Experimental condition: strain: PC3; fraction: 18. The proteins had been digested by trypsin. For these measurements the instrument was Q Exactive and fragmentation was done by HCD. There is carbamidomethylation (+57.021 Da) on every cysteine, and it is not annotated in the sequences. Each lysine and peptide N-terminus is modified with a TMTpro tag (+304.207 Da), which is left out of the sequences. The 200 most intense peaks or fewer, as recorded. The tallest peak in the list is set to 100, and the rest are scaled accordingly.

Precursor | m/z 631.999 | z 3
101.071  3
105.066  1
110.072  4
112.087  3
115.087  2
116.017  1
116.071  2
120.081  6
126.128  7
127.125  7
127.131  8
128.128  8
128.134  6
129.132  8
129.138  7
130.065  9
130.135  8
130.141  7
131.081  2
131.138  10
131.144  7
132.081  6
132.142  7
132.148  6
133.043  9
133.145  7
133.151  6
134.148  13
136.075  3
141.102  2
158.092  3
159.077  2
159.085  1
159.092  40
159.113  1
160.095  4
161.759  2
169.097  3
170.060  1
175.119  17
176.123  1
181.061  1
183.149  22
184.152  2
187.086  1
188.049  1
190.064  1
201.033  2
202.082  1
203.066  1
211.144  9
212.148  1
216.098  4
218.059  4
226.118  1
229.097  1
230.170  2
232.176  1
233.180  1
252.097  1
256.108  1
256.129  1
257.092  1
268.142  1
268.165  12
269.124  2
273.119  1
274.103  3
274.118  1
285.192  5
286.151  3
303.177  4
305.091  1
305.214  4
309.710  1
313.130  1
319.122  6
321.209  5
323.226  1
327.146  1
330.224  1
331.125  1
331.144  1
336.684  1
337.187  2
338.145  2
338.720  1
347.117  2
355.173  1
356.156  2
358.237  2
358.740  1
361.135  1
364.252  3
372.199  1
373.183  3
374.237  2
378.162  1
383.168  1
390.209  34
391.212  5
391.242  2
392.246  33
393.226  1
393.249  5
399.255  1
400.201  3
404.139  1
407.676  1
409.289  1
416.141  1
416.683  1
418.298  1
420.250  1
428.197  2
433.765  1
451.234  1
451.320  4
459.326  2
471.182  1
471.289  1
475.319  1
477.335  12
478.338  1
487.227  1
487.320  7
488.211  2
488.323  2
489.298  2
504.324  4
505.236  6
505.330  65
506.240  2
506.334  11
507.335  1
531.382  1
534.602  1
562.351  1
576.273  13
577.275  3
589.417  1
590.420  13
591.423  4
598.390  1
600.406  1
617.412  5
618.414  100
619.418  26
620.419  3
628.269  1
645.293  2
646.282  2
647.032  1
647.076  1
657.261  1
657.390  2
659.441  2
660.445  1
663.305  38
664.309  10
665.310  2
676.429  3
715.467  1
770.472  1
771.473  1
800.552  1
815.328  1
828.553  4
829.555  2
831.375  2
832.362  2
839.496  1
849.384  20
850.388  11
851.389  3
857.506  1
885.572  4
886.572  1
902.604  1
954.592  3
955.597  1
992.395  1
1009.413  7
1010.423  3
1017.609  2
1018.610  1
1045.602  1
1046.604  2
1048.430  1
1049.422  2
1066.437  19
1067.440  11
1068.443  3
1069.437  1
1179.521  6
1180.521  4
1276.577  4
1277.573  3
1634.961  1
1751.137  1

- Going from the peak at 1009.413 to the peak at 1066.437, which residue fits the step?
  The spacing of 57.024 matches glycine (G), whose residue mass is 57.021.

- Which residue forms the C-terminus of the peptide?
  Arginine (R)

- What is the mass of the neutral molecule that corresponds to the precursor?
  With 1.00728 as the proton mass, (m/z − 1.00728) × 3 = 1892.975 Da.

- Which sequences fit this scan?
  SLLPLGCWSADSQR
Posterior probability: 99%

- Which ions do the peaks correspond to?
  - 618.41: b3
- 505.33: b2
- 159.09: Imm-W
- 663.31: y6
- 390.21: y3
- 392.25: b1
- 619.42: b3 13C
- 183.15: LP-CO internal
- 849.38: y7
- 1066.44: y9
- 175.12: y1
- 576.27: y5
- 590.42: a3
- 134.15: tag reporter
- 268.17: PLG internal
- 477.34: a2
- 1067.44: y9 13C
- 850.39: y7 13C
- 506.33: b2 13C
- 131.14: tag reporter
- 664.31: y6 13C
- 211.14: LP internal
- 133.04: Imm-C(cam)
- 130.14: tag reporter
- 128.13: tag reporter
- 127.13: tag reporter
- 129.13: tag reporter
- 126.13: tag reporter
- 129.14: tag reporter
- 131.14: tag reporter
- 1009.41: y8
- 487.32: b2-H2O
- 133.15: tag reporter
- 132.14: tag reporter
- 130.14: tag reporter
- 127.13: tag reporter
- 319.12: CW-CO internal
- 133.15: tag reporter
- 505.24: y4
- 132.15: tag reporter
- 128.13: tag reporter
- 1179.52: y10
- 393.25: b1 13C
- 391.21: y3 13C
- 885.57: b6
- 218.06: GC internal
- 828.55: b5
- 1180.52: y10 13C
- 303.18: y2
- 216.10: SQ internal
- 591.42: a3 13C
- 160.10: Imm-W 13C
- 1276.58: y11
- 305.21: tag ion
- 1068.44: y9 13C2
- 286.15: y2-NH3
- 577.28: y5 13C
- 1010.42: y8 13C
- 101.07: Imm-Q
- 158.09: y1-NH3
- 620.42: b3 13C2
- 364.25: a1
- 112.09: Imm-R-NH3
- 274.10: SAD internal
- 1277.57: y11 13C
- 373.18: y3-NH3
- 851.39: y7 13C2
- 832.36: y7-NH3
- 488.21: y4-NH3
- 184.15: LP-CO internal 13C
- 506.24: y4 13C
- 665.31: y6 13C2
- 347.12: CW internal
- 645.29: y6-H2O
- 428.20: PLGC internal
- 159.08: SA internal
- 646.28: y6-NH3
- 131.08: SA-CO internal
- 488.32: b2-H2O 13C
- 1017.61: a7
- 831.38: y7-H2O
- 829.56: b5 13C
- 800.55: a5
- 361.14: SADS internal
- 1018.61: a7 13C
- 478.34: a2 13C
- 600.41: b3-H2O
- 190.06: GC-CO internal
- 331.13: DSQ internal
- 1045.60: b7
- 256.11: WS-H2O internal
- 203.07: DS internal
- 507.34: b2 13C2
- 212.15: LP internal 13C
- 992.40: y8-NH3
- 886.57: b6 13C
- 372.20: y3-H2O
- 404.14: GCW internal
- 715.47: b4
- 274.12: WS internal
- 416.68: y7-NH3²⁺
- 331.14: LGC internal
- 487.23: y4-H2O
- 176.12: y1 13C
- 1048.43: y9-H2O
- 1069.44: y9 13C3

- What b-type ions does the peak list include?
  b1, b2, b3, b4, b5, b6 and b7.

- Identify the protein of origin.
  Acylamino-acid-releasing enzyme (APEH, P13798), residues 362 to 375.

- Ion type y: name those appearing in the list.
  y1, y2, y3, y4, y5, y6, y7, y8, y9, y10 and y11.

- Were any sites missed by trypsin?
  It has none.